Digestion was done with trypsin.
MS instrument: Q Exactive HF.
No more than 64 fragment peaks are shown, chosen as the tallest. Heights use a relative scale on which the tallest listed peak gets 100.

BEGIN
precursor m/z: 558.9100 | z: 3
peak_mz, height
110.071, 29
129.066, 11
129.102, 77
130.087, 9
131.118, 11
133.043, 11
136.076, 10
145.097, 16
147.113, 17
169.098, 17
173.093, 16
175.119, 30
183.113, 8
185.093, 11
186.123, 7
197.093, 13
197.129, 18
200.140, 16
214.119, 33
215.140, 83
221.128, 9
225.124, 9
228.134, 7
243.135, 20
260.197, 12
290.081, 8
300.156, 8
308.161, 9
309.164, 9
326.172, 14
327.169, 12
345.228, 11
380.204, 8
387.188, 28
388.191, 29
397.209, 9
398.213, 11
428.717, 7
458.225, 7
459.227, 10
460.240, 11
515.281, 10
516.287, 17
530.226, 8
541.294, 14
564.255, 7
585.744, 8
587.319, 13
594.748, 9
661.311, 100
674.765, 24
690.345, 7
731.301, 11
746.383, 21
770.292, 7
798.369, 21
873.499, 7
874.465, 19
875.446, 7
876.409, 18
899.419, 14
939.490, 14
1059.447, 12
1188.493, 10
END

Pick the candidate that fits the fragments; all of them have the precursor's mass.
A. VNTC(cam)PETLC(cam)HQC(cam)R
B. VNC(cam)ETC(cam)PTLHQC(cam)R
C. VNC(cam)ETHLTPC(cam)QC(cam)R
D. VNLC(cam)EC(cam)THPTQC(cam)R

D

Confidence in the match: high
Assigned peaks: 110.07: immonium H | 133.04: immonium C(cam) | 175.12: y1 | 186.12: a2 | 197.09: b2-NH3 | 214.12: b2 | 327.17: PTQ internal | 530.23: y8++ | 564.26: y4 | 585.74: y9-H2O++ | 594.75: y9++ | 661.31: y5 | 674.77: y10++ | 731.30: y11++ | 798.37: y6 | 899.42: y7 | 1059.45: y8 | 1188.49: y9